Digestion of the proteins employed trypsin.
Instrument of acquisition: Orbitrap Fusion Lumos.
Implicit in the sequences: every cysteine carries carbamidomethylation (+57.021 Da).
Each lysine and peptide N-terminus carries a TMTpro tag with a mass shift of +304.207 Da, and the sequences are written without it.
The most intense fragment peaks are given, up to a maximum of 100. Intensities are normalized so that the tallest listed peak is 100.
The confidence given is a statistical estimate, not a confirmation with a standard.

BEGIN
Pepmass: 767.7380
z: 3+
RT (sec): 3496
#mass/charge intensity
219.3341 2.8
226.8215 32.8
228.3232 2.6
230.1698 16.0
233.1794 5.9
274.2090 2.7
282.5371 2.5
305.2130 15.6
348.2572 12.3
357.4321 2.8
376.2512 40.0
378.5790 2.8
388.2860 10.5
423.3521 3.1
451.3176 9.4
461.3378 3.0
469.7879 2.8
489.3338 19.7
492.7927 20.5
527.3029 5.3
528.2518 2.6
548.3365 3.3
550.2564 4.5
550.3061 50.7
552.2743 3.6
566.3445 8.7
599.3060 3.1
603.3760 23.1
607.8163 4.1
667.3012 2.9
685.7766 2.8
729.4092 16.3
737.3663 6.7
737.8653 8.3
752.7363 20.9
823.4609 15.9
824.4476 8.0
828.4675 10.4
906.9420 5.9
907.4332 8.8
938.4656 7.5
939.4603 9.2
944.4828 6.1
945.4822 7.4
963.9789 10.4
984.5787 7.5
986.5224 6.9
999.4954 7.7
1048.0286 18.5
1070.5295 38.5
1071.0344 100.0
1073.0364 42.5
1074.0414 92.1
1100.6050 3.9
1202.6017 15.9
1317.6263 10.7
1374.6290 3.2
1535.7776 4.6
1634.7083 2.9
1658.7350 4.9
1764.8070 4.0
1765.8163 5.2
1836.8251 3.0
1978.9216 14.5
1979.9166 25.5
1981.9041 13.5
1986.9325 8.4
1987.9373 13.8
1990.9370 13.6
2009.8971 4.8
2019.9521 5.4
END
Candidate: AINYGYTDDRVYS[+27.9949]K
ID confidence: good
Mods: formylation on S13
Calculated monoisotopic mass: 2300.1934 Da
Order taken from the database: none
Labelled peaks: y1 451.3176, y2 566.3445, y3 729.4092, y4 828.4675, y5 984.5787, y5++ 492.7927, y6++ 550.3061, y7++ 607.8163, y10 1535.7776, y12++ 906.9420, b1 376.2512, b2 489.3338, b3 603.3760, b5 823.4609, b6 986.5224, b8 1202.6017, b9 1317.6263, b10++ 737.3663, y2-H2O 548.3365, y7-NH3++ 599.3060, a1 348.2572, a2 461.3378, cleaved tag 305.2130, b10++ M+1 737.8653